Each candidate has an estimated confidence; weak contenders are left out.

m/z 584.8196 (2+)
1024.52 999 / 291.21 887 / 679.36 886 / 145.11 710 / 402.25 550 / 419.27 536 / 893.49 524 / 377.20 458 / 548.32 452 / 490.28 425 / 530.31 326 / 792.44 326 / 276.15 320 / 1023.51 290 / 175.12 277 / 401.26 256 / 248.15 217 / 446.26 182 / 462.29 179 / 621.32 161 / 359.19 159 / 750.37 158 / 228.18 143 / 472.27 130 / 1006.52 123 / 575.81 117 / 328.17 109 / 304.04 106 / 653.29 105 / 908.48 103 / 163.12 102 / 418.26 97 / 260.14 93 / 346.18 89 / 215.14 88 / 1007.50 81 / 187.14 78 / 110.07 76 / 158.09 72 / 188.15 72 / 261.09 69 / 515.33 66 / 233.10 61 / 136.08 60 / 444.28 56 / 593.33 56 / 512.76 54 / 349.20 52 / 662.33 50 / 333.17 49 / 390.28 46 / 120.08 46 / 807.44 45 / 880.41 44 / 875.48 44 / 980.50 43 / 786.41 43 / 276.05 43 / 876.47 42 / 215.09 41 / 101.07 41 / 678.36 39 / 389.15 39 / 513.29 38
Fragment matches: [(101.07, "imm. Q"), (145.11, "cleaved tag"), (187.14, "TI-CO internal"), (215.14, "TI internal"), (233.10, "ME-CO internal"), (248.15, "a1"), (261.09, "ME internal"), (276.15, "b1"), (291.21, "y1"), (328.17, "TIM-H2O internal"), (346.18, "TIM internal"), (349.20, "a2"), (359.19, "b2-H2O"), (377.20, "b2"), (389.15, "MEQ internal"), (401.26, "y2-H2O"), (402.25, "y2-NH3"), (419.27, "y2"), (462.29, "a3"), (472.27, "b3-H2O"), (490.28, "b3"), (530.31, "y3-H2O"), (548.32, "y3"), (575.81, "prec-H2O++"), (593.33, "a4"), (621.32, "b4"), (662.33, "y4-NH3"), (679.36, "y4"), (750.37, "b5"), (792.44, "y5"), (875.48, "y6-H2O"), (876.47, "y6-NH3"), (893.49, "y6")]
Ranked matches:
* (+144.10)-MTIMEQK(+144.10) (prob. 0.99)
Modifications: an iTRAQ 4-plex tag on the N-terminus and an iTRAQ 4-plex tag on K7
Molecular formula: C44[13C]6H89N11[15N]2O14S2
Mass error: +0.9 ppm
Cleavages seen: 6 of 6
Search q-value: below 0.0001
From protein: ATP-binding cassette sub-family D member 3 (Abcd3, P55096)
Protein positions: 254-260
Taxon: Mus musculus
Neutral mass: 1167.625 Da

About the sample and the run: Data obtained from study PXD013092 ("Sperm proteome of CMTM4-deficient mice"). Sample origin: Mus musculus. The sample: material: sperm; itraq mix: Cmtm4 knockout and wild type. The digestion used trypsin. The instrument in this experiment was Q Exactive.